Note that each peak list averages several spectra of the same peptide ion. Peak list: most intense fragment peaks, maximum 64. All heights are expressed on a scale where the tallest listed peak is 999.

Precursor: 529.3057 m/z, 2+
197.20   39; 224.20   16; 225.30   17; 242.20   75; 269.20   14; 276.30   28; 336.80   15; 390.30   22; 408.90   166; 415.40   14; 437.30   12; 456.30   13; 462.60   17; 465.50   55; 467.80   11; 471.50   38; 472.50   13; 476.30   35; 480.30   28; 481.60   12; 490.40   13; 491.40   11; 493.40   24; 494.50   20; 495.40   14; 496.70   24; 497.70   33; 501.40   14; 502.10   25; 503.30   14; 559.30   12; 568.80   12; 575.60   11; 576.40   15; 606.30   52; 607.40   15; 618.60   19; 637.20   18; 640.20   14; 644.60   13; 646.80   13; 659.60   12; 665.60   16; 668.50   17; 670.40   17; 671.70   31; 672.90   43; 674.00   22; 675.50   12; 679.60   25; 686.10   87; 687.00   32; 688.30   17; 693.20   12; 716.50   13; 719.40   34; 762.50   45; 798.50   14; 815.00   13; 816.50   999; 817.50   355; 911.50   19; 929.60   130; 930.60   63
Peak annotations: {"y3 +GWK": 390.30, "y5 +SE": 606.30, "y6 +I": 719.40, "y7 +P": 816.50, "y7²⁺": 408.90, "y8 +I": 929.60, "y8²⁺": 465.50, "b2 +KI": 242.20, "y5+i": 607.40, "y7+i": 817.50, "y8+i": 930.60}
Peptide call: KIPISEGWK (confidence 0.99)
Formula: C50H80N12O13
Monoisotopic mass: 1056.5968 Da
Cleavages seen: 5 of 8
Source protein: NAD/NADP-dependent indole-3-acetaldehyde reductase (SPAC19G12.09, O13848)
Taxon: Schizosaccharomyces pombe
Order taken from the database: S5-E6, G7-K9

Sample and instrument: Sample organism: Schizosaccharomyces pombe. The fragmentation method was CID. Fragment tolerance: 0.5 m/z.